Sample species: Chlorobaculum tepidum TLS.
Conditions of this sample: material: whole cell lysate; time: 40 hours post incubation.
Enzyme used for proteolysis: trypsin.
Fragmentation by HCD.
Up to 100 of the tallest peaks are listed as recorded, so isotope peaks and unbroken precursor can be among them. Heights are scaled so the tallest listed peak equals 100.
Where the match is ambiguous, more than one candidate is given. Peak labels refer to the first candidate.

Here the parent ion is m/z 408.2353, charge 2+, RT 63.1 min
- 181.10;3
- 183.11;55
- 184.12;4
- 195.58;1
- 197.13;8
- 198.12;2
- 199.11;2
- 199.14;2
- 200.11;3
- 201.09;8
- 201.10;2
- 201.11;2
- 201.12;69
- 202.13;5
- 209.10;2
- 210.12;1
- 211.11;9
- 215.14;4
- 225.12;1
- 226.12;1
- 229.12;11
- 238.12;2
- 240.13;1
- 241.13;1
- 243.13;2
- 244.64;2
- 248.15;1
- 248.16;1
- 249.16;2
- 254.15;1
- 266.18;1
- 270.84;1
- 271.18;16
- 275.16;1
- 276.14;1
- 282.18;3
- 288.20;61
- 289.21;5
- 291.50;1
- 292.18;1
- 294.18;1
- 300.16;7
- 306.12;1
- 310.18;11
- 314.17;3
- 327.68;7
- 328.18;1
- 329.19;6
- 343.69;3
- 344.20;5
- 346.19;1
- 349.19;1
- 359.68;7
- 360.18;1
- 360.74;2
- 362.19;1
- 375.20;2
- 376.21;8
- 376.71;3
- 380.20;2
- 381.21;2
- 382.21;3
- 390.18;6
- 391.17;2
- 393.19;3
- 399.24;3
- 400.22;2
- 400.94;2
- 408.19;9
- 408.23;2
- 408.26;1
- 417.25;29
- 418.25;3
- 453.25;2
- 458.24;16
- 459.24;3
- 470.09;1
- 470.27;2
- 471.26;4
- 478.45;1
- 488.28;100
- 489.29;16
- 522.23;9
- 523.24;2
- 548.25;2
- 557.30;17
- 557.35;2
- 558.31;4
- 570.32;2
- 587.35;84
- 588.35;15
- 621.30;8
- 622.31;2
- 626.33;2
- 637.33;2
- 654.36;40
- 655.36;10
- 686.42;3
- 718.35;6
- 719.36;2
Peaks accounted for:
288.20 y2 +LR
417.25 y3 +E
488.28 y4 +A
244.64 y4^2
587.35 y5 +V
294.18 y5^2
686.42 y6 +V
229.12 b2 +EV
271.18 y2-NH3
399.24 y3-H2O
400.22 y3-NH3
470.27 y4-H2O
471.26 y4-NH3
570.32 y5-NH3
211.11 b2-H2O
310.18 b3-H2O
381.21 b4-H2O
201.12 a2
408.23 prec^2
199.14 int VV
201.09 int AE
215.14 int EL-CO
225.12 int EL-H2O
243.13 int EL
300.16 int VAE
314.17 int AEL
202.13 a2 iso1
289.21 y2 iso1
418.25 y3 iso1
489.29 y4 iso1
588.35 y5 iso1
ID: EVVAELR, probability 99%
Formula: C35H62N10O12
Monoisotopic mass: 814.4549 Da
Precursor mass error: +1.4 ppm
Share of listed intensity explained: 60%
Cleavages seen: 5 of 6
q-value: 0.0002
Protein match: Chaperonin GroEL (groEL, Q8KF02)
Residues: 126-132
Taxon: Chlorobaculum tepidum